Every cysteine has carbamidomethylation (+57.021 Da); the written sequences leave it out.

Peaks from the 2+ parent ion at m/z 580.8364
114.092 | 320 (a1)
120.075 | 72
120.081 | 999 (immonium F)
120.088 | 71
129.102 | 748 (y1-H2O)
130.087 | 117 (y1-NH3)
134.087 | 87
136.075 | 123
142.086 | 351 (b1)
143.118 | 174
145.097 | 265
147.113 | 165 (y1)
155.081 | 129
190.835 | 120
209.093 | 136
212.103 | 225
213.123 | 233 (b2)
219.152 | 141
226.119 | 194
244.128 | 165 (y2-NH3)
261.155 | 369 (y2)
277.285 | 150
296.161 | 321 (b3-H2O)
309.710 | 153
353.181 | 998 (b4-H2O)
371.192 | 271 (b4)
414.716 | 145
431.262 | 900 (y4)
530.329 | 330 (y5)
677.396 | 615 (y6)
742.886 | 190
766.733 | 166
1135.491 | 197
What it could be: {"[Acetyl]-VATGLFVGLNK": "99%"}
Calculated monoisotopic mass: 1159.6601 Da
Precursor mass error: -1.6 ppm
Explained intensity: 72%
Backbone bonds with an ion: 8 of 10
Measured neutral mass: 1159.658 Da
Stretches of unproven order: T3-G4, G8-L9

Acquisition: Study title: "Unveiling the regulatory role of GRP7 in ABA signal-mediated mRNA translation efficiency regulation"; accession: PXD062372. Sample organism: Arabidopsis thaliana. The sample: material: seedlings, 3 days old; strain: Col-0; genotype: pACTIN2::FLAG-eL18y transgenic; extract: anti-FLAG immunoprecipitate; method: in-gel digest, nanoLC-MS/MS Q Exactive. The protein sample was treated with trypsin for digestion. The method of fragmentation was HCD.